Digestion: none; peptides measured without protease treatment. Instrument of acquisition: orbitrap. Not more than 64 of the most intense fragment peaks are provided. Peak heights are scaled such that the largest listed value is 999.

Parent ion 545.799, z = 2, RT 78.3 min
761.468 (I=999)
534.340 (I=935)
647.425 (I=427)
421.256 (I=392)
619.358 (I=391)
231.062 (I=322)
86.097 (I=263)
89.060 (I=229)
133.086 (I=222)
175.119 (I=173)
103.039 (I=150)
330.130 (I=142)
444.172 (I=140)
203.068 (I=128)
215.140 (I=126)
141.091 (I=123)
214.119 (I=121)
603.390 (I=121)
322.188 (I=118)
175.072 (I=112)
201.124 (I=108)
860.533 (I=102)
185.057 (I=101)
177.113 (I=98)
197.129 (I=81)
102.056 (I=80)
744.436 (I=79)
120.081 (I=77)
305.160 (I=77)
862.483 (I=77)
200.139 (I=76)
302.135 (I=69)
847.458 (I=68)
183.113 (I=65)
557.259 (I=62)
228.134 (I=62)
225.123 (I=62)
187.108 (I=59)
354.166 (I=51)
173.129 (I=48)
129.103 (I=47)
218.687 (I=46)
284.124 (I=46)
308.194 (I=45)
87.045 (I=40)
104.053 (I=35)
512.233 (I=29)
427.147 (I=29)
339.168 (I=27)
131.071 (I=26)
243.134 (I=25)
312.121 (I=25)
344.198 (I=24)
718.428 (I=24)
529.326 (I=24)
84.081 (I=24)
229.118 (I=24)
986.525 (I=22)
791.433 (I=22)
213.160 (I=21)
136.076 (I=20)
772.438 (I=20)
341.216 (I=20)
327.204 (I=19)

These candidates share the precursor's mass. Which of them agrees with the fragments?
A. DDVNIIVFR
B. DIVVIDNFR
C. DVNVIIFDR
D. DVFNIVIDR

A = DDVNIIVFR.

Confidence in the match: confident
Peak annotations:
761.468 → y6
534.340 → y4
647.425 → y5
421.256 → y3
231.062 → b2
86.097 → L/I immonium
175.119 → y1
330.130 → b3
444.172 → b4
203.068 → a2
214.119 → VN internal
322.188 → y2
860.533 → y7
744.436 → y6-NH3
120.081 → F immonium
305.160 → y2-NH3
200.139 → NI-CO internal
302.135 → a3
557.259 → b5
228.134 → NI internal
427.147 → b4-NH3
312.121 → b3-H2O
213.160 → IV internal
341.216 → NII internal
327.204 → VNI internal